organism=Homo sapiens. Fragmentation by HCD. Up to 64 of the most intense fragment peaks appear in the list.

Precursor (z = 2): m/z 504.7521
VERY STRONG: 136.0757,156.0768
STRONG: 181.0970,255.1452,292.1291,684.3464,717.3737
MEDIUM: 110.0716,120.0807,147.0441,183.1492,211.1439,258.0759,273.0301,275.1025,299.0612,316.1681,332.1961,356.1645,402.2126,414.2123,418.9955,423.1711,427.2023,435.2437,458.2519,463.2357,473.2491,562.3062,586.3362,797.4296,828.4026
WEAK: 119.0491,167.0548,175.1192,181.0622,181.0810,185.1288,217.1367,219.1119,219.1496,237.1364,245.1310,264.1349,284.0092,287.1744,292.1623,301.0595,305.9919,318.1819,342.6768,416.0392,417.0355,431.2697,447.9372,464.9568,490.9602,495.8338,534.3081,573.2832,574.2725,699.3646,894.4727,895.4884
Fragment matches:
mz,ion
110.0716,Imm-H
120.0807,Imm-F
136.0757,Imm-Y
156.0768,y1
185.1288,int(LA)
217.1367,int(ML-CO)
219.1119,int(AF)
237.1364,y2-H2O
245.1310,int(ML)
255.1452,y2
264.1349,a2
275.1025,b2-NH3
292.1291,b2
316.1681,int(MLA)
318.1819,int(AFV)
332.1961,int(LAF)
402.2126,y3
423.1711,b3
463.2357,int(MLAF)
473.2491,y4
586.3362,y5
717.3737,y6
828.4026,y7-NH3
Rank 1: YQMLAFVH - 99%
Calculated monoisotopic mass: 1007.4899 Da | Mass error: -0.2 ppm | Matched intensity: 61% | Cleavages seen: 6 of 7 | Neutral mass: 1007.490 Da | Residues whose order the peaks leave open: Y1-Q2